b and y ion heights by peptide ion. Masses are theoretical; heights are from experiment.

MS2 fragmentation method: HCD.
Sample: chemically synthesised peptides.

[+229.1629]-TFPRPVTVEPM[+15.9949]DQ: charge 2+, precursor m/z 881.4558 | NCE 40
(147.076, 58) = y1
(262.103, 54) = y2
(331.218, 90) = b1
(409.139, 15) = y3
(464.284, 9) = b6(2+)
(478.286, 100) = b2
(506.192, 22) = y4
(514.808, 33) = b7(2+)
(564.342, 31) = b8(2+)
(575.339, 5) = b3
(628.864, 84) = b9(2+)
(677.390, 30) = b10(2+)
(731.440, 20) = b4
(808.421, 2) = b12(2+)
(828.493, 3) = b5
(927.561, 5) = b6
(1028.609, 13) = b7
(1127.677, 11) = b8
(1256.720, 41) = b9

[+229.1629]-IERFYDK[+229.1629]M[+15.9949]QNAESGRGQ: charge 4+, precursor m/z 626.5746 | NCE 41
(147.076, 12) = y1
(204.098, 14) = y2
(314.703, 28) = b3(2+)
(343.254, 18) = b1
(360.199, 4) = y3
(388.237, 3) = b4(2+)
(417.220, 14) = y4
(469.768, 4) = b5(2+)
(470.943, 6) = b7(3+)
(472.297, 21) = b2
(504.252, 61) = y5
(527.282, 100) = b6(2+)
(600.655, 2) = b10(3+)
(624.334, 3) = b11(3+)
(633.295, 35) = y6
(704.332, 30) = y7
(705.911, 6) = b7(2+)
(725.867, 4) = y11(2+)
(783.381, 6) = y12(2+)
(818.375, 21) = y8
(946.434, 10) = y9
(1053.557, 10) = b6

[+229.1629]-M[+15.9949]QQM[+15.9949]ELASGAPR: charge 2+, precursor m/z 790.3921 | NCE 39
(175.119, 58) = y1
(272.172, 100) = y2
(343.209, 25) = y3
(377.206, 67) = b1
(400.230, 83) = y4
(487.262, 58) = y5
(505.264, 25) = b2
(558.299, 50) = y6
(633.323, 25) = b3
(671.383, 100) = y7
(800.426, 50) = y8

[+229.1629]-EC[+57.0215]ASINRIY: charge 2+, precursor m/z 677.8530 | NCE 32
(182.081, 8) = y1
(359.213, 23) = b1
(519.243, 8) = b2
(530.774, 100) = b7(2+)
(587.316, 31) = b8(2+)
(590.281, 15) = b3
(765.425, 8) = y6
(790.397, 46) = b5
(836.462, 15) = y7
(904.440, 23) = b6
(996.493, 54) = y8

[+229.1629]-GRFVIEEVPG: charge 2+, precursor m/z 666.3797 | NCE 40
(173.092, 100) = y2
(272.160, 2) = y3
(401.760, 6) = b5(2+)
(443.293, 5) = b2
(466.282, 39) = b6(2+)
(530.803, 53) = b7(2+)
(580.337, 5) = b8(2+)
(689.430, 4) = b4
(802.514, 5) = b5
(931.556, 17) = b6
(1060.599, 28) = b7

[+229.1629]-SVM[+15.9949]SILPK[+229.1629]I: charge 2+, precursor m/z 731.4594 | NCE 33
(317.202, 24) = b1
(416.271, 27) = b2
(489.360, 3) = y2
(563.306, 10) = b3
(586.413, 100) = y3
(650.338, 8) = b4
(665.912, 22) = b8(2+)
(763.422, 20) = b5
(876.506, 28) = b6
(899.613, 11) = y6
(1046.648, 5) = y7
(1145.717, 3) = y8

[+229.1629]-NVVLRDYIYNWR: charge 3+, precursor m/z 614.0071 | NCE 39
(175.119, 100) = y1
(344.213, 24) = b1
(361.198, 14) = y2
(406.271, 19) = b5(2+)
(443.282, 69) = b2
(463.785, 60) = b6(2+)
(475.241, 13) = y3
(542.350, 63) = b3
(545.316, 24) = b7(2+)
(601.858, 33) = b8(2+)
(638.305, 52) = y4
(655.434, 20) = b4
(683.390, 26) = b9(2+)
(699.370, 6) = y10(2+)
(740.411, 51) = b10(2+)
(748.904, 10) = y11(2+)
(751.389, 27) = y5
(833.451, 13) = b11(2+)
(914.452, 31) = y6
(1029.479, 20) = y7
(1089.625, 3) = b7